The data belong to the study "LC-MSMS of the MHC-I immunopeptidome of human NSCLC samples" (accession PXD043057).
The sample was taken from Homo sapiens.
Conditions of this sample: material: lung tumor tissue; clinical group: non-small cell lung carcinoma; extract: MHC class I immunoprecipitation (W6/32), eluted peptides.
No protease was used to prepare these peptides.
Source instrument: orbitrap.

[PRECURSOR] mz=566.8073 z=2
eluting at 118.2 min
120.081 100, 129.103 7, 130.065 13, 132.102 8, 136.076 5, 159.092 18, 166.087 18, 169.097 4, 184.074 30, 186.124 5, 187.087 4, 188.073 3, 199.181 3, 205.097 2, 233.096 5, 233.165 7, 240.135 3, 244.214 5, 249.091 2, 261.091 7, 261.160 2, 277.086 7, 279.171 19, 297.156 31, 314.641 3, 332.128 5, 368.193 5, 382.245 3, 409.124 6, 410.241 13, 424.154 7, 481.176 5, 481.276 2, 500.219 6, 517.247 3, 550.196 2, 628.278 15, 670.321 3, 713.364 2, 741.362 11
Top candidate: MEAPAQLLFL (99%)
Modified residues: none
Formula: C53H85N11O14S
Share of listed intensity explained: 59%
Cleavages seen: 7 of 9
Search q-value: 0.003
Neutral mass: 1131.600 Da
Order not shown by the fragments: M1-E2, P4-A5
Peak assignments: 120.081 is immonium F, 132.102 is y1, 169.097 is int AP, 233.096 is a2, 240.135 is int APA, 261.091 is b2, 261.160 is y2-H2O, 279.171 is y2, 297.156 is int PAQ, 332.128 is b3, 368.193 is int APAQ, 410.241 is int PAQL, 500.219 is b5, 628.278 is b6, 713.364 is a7, 741.362 is b7